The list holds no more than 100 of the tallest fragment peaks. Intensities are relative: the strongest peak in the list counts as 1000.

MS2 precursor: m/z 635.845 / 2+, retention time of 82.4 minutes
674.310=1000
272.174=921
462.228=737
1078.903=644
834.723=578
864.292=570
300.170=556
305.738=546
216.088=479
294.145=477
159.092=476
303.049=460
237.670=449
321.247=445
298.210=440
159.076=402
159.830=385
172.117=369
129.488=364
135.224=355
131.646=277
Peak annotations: y4 462.228, y6 +PD 674.310, b2 +WI 300.170, a2 272.174, internal ILA 298.210, imm(W) 159.092
Leading candidate: WILALPDGTER
How sure: strong, 90%
Modifications: none
Chemical formula: C58H91N15O17
Matched intensity: 38%
Backbone bonds with an ion: 3 of 10
Protein: K(+)-insensitive pyrophosphate-energized proton pump (hppA, A0A2K8U2T9)
Protein positions: 26-36
Observed mass: 1269.675 Da

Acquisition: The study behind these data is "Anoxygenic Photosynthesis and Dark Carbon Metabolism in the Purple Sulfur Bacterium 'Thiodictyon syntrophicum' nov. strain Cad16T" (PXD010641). The analysed material came from Candidatus Thiodictyon syntrophicum str. Cad16. Sample conditions: strain: Cad16T; genome: GCA_002813775.1; material: cells from in situ dialysis bag culture; medium: autotrophic Pfennig's medium II; setting: Lake Cadagno chemocline, in situ. The sample was digested using trypsin. Acquisition details: instrument Q Exactive, fragmentation HCD.